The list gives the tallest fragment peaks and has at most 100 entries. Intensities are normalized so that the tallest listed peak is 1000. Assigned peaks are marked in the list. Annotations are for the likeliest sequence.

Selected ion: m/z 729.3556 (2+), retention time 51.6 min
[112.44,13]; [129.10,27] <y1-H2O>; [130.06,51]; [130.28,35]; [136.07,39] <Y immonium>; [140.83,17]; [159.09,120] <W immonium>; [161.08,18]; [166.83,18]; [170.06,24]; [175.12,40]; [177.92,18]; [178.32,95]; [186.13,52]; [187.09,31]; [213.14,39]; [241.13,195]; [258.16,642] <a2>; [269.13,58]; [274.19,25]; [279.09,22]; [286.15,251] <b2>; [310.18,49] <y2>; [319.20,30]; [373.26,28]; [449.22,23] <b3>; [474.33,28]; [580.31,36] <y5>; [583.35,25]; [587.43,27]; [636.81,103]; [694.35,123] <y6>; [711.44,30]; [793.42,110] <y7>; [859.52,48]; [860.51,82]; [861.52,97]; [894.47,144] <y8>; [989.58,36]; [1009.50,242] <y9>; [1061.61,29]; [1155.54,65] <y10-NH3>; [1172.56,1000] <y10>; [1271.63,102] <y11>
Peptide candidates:
#1 WVYDTVNNGVYK (confidence 99%)
Monoisotopic mass: 1456.6987 Da
Precursor error: -1.4 ppm
Intensity explained: 69%
Cleavages seen: 8 of 11
Observed mass: 1456.697 Da

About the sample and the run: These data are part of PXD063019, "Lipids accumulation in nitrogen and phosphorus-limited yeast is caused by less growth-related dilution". Species in the dataset: Yarrowia lipolytica and Rhodotorula toruloides. Sample details: strain: IFO0880; material: cells; method: label-free data-dependent acquisition, Orbitrap Fusion Lumos. Digested with trypsin. Fragmentation used: HCD.